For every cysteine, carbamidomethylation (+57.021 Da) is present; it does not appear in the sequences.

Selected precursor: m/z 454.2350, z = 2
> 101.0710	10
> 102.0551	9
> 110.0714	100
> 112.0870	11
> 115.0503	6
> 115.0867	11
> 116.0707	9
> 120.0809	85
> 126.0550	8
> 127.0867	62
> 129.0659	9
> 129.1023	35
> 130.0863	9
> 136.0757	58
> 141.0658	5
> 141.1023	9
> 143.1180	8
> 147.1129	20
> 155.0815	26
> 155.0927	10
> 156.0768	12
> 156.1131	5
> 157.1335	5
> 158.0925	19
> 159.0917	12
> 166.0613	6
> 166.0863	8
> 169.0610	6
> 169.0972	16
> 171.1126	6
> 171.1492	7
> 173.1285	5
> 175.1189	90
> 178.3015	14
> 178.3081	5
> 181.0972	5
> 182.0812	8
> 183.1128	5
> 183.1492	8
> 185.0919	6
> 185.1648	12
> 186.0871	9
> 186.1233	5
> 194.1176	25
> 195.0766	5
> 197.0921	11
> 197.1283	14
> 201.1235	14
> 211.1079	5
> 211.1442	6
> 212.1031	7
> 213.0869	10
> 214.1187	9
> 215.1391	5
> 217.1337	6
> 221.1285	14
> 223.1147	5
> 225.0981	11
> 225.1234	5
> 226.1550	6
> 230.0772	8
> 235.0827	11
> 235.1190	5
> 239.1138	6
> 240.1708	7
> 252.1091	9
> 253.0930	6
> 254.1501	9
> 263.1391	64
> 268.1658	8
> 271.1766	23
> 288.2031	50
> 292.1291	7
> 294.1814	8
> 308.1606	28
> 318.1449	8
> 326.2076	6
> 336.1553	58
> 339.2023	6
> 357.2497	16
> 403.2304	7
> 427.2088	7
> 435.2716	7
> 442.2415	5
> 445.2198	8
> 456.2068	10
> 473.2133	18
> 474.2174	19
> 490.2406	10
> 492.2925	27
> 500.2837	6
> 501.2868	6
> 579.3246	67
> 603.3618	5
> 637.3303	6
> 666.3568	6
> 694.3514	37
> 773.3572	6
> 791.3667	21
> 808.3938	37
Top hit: VNDSGFIR, probability 99%
PTMs: none
Molecular formula: C39H62N12O13
Monoisotopic mass: 906.4559 Da
Precursor error: -0.5 ppm
Cleavages seen: 7 of 7
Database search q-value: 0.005
Source protein: Alpha-1,4 glucan phosphorylase (O3P69_009645, A0AAW0SUC6)
Protein positions: 526-533
Protein's organism: Scylla paramamosain
Specificity: one end was not made by the enzyme
Stretches of unproven order: none
Annotation:
175.1189 y1
120.0809 imm F
579.3246 y5
288.2031 y2
808.3938 y7
694.3514 y6
492.2925 y4
271.1766 y2-NH3
791.3667 y7-NH3
158.0925 y1-NH3
197.0921 b2-NH3
112.0870 imm R-NH3
214.1187 b2
292.1291 int SGF
435.2716 y3
186.1233 a2

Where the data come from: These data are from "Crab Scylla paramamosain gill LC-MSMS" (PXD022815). Taxon: Scylla paramamosain. Proteolytic enzyme: trypsin. Fragment spectra were generated by HCD and measured on Orbitrap Fusion Lumos.